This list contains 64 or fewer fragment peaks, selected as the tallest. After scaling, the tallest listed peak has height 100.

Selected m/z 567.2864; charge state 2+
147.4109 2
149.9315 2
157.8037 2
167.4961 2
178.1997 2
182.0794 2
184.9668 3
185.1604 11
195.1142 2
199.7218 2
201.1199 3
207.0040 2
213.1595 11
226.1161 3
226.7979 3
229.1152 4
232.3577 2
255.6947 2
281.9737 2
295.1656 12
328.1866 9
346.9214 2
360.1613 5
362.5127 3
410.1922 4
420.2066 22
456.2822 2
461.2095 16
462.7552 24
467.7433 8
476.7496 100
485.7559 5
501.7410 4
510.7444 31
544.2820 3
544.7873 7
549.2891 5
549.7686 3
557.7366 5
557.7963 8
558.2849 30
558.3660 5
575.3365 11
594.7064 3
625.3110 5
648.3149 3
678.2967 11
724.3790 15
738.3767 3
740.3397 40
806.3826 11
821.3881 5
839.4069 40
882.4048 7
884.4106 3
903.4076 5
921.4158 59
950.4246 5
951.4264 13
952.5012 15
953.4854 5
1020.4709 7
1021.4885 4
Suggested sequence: IVDKHMDLY
Match probability: 99%
Modifications: none | Chemical formula: C51H80N12O15S | Calculated monoisotopic mass: 1132.5587 Da | Error: -0.4 ppm | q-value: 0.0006 | Protein: Putative ATP-dependent RNA helicase TDRD12 (TDRD12, Q587J7) | Observed mass: 1132.558 Da | Order not shown by the fragments: H5-M6
Peak identities: y1 182.0794, b2 213.1595, y2 295.1656, b3 328.1866, internal MDL 360.1613, y3 410.1922, b7²⁺ 420.2066, b4 456.2822, y7²⁺ 461.2095, b8-H2O²⁺ 467.7433, b8²⁺ 476.7496, y8-H2O²⁺ 501.7410, y8²⁺ 510.7444, prec-H2O²⁺ 558.2849, b5-H2O 575.3365, y5 678.2967, b6 724.3790, y6 806.3826, b7-H2O 821.3881, b7 839.4069, y7-H2O 903.4076, y7 921.4158, b8 952.5012, y8 1020.4709

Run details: This sample is of Homo sapiens origin. Recorded for this sample: material: peripheral blood mononuclear cells; clinical group: acute myeloid leukemia; extract: HLA-bound peptides (immunoprecipitation). Sample preparation did not include digestion with a protease. Ion dissociation was performed by CID.